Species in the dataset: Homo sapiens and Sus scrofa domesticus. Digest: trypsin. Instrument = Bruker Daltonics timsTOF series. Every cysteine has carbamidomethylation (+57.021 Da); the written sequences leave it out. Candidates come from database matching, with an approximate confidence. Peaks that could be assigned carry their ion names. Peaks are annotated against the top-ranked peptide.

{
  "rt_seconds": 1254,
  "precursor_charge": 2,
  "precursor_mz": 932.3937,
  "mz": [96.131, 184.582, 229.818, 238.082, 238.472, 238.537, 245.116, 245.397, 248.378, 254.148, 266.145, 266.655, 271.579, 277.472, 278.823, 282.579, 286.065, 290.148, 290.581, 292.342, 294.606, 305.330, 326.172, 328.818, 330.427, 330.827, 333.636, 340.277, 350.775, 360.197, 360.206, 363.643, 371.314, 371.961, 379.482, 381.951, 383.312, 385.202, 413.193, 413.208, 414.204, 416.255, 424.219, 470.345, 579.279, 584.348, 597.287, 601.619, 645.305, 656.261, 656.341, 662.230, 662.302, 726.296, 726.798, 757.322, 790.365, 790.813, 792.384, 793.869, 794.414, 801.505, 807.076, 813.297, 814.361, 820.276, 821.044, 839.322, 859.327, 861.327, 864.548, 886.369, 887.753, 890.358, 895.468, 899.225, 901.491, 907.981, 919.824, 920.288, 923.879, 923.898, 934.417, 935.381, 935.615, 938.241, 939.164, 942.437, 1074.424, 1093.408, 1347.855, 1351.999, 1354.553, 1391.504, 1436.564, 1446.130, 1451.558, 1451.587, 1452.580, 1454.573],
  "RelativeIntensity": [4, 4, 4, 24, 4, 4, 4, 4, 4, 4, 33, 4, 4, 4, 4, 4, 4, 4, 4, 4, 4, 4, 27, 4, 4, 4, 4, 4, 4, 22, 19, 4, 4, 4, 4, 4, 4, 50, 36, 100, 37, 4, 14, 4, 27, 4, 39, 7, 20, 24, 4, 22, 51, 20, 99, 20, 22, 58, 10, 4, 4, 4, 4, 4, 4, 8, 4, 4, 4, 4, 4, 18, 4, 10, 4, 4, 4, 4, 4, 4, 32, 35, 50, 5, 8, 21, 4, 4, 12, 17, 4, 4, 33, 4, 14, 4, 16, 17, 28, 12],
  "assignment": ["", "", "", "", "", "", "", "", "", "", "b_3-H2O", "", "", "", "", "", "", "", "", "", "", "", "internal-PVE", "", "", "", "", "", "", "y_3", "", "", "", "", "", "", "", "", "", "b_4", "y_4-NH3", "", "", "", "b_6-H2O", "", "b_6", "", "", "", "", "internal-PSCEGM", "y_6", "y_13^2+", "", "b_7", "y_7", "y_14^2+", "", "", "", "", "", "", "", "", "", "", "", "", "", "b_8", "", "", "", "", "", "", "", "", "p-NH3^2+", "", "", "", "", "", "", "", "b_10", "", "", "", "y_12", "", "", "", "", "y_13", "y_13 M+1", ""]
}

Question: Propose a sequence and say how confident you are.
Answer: SPVEPSCEGMQCAAGQR
Match confidence: 0.90
Not ruled out: PSVEPSCEGMQCAAGQR (0.05)